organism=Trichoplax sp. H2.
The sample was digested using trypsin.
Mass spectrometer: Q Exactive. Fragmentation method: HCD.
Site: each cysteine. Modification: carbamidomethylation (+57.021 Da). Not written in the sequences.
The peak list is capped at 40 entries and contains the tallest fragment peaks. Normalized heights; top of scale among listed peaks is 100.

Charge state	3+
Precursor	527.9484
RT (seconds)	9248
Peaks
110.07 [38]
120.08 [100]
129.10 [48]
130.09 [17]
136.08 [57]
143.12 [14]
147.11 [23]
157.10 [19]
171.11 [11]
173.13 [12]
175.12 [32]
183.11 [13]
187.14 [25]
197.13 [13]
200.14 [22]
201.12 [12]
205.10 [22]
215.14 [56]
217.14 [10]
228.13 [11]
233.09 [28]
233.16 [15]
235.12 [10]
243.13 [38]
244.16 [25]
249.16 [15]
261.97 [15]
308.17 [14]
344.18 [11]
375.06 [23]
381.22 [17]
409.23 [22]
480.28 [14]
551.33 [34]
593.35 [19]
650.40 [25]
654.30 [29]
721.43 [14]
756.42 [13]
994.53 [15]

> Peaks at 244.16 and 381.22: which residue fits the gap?
Peak-to-peak difference 137.06; matches histidine (H), residue mass 137.06.

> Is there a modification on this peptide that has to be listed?
No modifications to list.

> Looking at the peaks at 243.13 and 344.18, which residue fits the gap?
Peak-to-peak difference 101.05; matches threonine (T), residue mass 101.05.

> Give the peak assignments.
147.11: y1 +K, 244.16: y2 +P, 381.22: y3 +H, 551.33: y5 +AV, 650.40: y6 +V, 721.43: y7 +A, 994.53: y10 +GDT, 243.13: b2 +IE, 344.18: b3 +T, 129.10: y1-H2O, 130.09: y1-NH3, 215.14: a2, 308.17: int(AVH), 110.07: imm H

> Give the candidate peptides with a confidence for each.
IETMLGDTAVAVHPK
Match confidence: 0.99